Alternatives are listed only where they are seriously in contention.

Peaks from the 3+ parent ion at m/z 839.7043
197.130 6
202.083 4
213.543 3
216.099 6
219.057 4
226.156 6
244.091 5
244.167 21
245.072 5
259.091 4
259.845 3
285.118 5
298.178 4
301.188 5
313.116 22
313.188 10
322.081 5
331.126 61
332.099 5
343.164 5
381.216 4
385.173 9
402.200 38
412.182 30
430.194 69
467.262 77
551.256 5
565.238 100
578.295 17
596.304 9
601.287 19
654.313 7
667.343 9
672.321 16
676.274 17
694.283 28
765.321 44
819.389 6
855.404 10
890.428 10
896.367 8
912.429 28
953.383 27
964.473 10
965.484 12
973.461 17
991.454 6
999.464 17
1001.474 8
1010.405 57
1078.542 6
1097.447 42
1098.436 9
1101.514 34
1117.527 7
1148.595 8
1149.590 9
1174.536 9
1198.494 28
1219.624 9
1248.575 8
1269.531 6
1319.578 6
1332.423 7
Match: SAGDVPVTTSDAFATSGGMAEPGS[Phospho]PK (0.98)
Modified residues: phosphorylation on S24 | Chemical formula: C102H162N27O43PS | Share of listed intensity explained: 79% | Bond coverage: 14 of 25 | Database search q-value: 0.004 | Observed mass: 2516.091 Da
Fragment assignments: 197.130 internal-VP | 202.083 internal-SGG | 216.099 b3 | 226.156 y2-H2O | 244.091 internal-AGD | 244.167 y2 | 298.178 internal-PVT | 313.116 b4-H2O | 313.188 y3-H3PO4 | 322.081 internal-PGS[Phospho] | 331.126 b4 | 343.164 internal-AGDV | 402.200 a5 | 412.182 b5-H2O | 430.194 b5 | 467.262 y5-H3PO4 | 565.238 y5 | 596.304 y6-H3PO4 | 601.287 internal-PVTTSD | 667.343 y7-H3PO4 | 676.274 y6-H2O | 694.283 y6 | 765.321 y7 | 855.404 y9-H3PO4 | 896.367 y8 | 912.429 y10-H3PO4 | 953.383 y9 | 999.464 y11-H3PO4 | 1010.405 y10 | 1097.447 y11 | 1101.514 b12 | 1198.494 y12 | 1248.575 b13 | 1269.531 y13

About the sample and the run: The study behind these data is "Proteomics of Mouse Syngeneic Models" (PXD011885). This one is from Mus musculus. Digestion enzyme: trypsin. Acquisition: HCD on Q Exactive.